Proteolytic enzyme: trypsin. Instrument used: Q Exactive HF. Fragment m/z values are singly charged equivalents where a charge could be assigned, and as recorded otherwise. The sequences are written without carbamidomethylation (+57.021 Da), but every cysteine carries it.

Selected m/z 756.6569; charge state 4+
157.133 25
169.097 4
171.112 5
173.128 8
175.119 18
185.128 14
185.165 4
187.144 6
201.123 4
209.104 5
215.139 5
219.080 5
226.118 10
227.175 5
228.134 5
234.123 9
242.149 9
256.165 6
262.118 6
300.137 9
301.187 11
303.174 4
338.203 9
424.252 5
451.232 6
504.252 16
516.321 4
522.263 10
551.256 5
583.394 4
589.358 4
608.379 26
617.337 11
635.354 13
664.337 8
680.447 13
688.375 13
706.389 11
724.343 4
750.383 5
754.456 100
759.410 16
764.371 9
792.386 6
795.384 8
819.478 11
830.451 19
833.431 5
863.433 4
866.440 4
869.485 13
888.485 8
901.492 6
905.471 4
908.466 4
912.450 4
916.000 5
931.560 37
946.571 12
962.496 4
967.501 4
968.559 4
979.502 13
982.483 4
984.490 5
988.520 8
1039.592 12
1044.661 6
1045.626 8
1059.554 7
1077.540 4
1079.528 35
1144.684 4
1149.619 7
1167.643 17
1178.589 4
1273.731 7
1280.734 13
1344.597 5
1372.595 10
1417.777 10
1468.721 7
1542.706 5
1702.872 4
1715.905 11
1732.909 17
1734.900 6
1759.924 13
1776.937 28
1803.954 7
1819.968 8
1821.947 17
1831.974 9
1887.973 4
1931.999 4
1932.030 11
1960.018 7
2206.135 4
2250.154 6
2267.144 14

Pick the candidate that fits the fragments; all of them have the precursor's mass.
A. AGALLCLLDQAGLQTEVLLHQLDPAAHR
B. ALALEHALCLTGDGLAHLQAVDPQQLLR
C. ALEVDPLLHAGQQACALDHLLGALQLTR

(B)

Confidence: very high
Identified fragments:
754.456	y6
157.133	a2
175.119	y1
1167.643	y10
185.128	b2
1280.734	y11
688.375	b7-H2O
635.354	b6
869.485	y7
979.502	b9
1039.592	y9
1932.030	y18
819.478	b8
706.389	b7
617.337	b6-H2O
1417.777	y12
242.149	int GLA
451.232	int ALEH
256.165	b3
916.000	y17^2
968.559	y8
863.433	b17-H2O^2